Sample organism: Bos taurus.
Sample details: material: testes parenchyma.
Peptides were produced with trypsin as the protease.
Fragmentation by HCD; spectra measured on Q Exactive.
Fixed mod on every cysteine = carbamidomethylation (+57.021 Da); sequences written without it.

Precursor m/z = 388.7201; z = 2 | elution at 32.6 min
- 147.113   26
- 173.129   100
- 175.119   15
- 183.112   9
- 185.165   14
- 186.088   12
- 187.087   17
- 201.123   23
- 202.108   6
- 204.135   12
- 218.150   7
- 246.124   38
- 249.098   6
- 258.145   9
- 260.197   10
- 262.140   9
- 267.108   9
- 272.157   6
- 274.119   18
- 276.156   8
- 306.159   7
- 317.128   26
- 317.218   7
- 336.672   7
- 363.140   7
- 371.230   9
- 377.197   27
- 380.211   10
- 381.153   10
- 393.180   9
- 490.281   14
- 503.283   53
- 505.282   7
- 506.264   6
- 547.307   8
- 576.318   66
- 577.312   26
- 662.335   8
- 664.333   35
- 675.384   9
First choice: TVANMIK 98%
Chemical formula: C33H61N9O10S; Theoretical neutral mass: 775.4262 Da; Error: -0.7 ppm; Backbone bonds with an ion: 5 of 6; Measured neutral mass: 775.426 Da; Residues the ladder does not order: N4-M5
Fragment matches: {"147.113": "y1", "260.197": "y2", "505.282": "y4", "576.318": "y5", "675.384": "y6", "201.123": "b2", "272.157": "b3", "183.112": "b2-H2O", "173.129": "a2", "380.211": "prec-NH3++", "317.128": "int(ANM)"}